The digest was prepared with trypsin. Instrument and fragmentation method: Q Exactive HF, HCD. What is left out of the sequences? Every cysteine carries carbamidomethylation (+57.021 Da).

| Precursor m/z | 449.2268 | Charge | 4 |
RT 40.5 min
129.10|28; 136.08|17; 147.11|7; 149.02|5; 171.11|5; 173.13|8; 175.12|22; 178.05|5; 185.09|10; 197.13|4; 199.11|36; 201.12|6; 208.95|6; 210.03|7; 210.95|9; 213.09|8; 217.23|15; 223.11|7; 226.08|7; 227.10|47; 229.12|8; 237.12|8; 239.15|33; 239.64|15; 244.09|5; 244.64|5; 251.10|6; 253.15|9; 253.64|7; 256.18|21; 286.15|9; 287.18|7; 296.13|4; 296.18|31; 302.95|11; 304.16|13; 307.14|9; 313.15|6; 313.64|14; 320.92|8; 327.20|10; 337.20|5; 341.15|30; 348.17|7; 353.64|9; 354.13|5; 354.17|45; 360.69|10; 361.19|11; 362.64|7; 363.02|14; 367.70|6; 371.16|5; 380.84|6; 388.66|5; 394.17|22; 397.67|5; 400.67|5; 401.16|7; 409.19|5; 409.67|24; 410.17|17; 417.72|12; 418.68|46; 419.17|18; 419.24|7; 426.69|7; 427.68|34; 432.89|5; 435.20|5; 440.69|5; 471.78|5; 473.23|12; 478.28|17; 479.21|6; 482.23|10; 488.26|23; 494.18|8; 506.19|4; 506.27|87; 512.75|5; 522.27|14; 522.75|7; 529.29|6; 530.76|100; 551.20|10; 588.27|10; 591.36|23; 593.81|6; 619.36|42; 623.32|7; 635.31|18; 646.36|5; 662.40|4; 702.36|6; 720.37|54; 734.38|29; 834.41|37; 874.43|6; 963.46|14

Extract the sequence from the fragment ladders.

Given a precursor m/z of 449.2268 and a charge of 4+, the neutral mass equals 1792.878 Da.

y ladder from the C-terminus, baseline water + proton = 19.018:
y1 147.11: +128.09 = K
y2 307.14: +160.03 = C(+57.02)
y3 394.17: +87.03 = S
y4 522.27: +128.10 = K
y5 623.32: +101.05 = T
y6 720.37: +97.05 = P
y7 834.41: +114.04 = N
y8 963.46: +129.05 = E
Last y -> MH+ (whole peptide): 830.43 = residues not identified by this step

Take a proton (1.007) as the start and read the b series from the N-terminus:
b2 256.18: +255.17 = perhaps R + V (order unknown)
b3 419.24: +163.06 = Y
b4 506.27: +87.03 = S
b5 619.36: +113.09 = L/I
b6 734.38: +115.02 = D

Joining the ladders at b 734.38 and y 963.46: 97.05 = P

The steps fix [255.17]YSLDPENPTKSCK, where a mass stands for residues that they leave open. Mass does not tell L from I, so L stands for either.

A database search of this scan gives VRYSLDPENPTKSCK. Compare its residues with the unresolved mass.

The gap of 255.17 is VR, calculated 255.170.
Its calculated mass is 1792.878 Da, and the precursor gives 1792.878.

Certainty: confident
Labelled peaks: 129.10 = y1-H2O, 136.08 = imm(Y), 147.11 = y1, 171.11 = int PT-CO, 173.13 = int SL-CO, 185.09 = int DP-CO, 199.11 = int PT, 201.12 = int SL, 213.09 = int DP, 223.11 = int YS-CO, 226.08 = int EN-H2O, 227.10 = int PE, 229.12 = int LD, 239.15 = b2-NH3, 244.09 = int EN, 244.64 = b4-H2O^2, 251.10 = int YS, 253.64 = b4^2, 256.18 = b2, 307.14 = y2, 313.15 = int NPT, 327.20 = int PTK, 341.15 = int PEN, 354.17 = y9^3, 360.69 = y6^2, 367.70 = b6^2, 394.17 = y3, 409.19 = y7-NH3^2, 419.24 = b3, 473.23 = y8-H2O^2, 478.28 = a4, 479.21 = int YSLD, 482.23 = y8^2, 488.26 = b4-H2O, 506.27 = b4, 522.27 = y4, 530.76 = y9^2, 588.27 = y10^2, 591.36 = a5, 619.36 = b5, 623.32 = y5, 702.36 = y6-H2O, 720.37 = y6, 734.38 = b6, 834.41 = y7, 963.46 = y8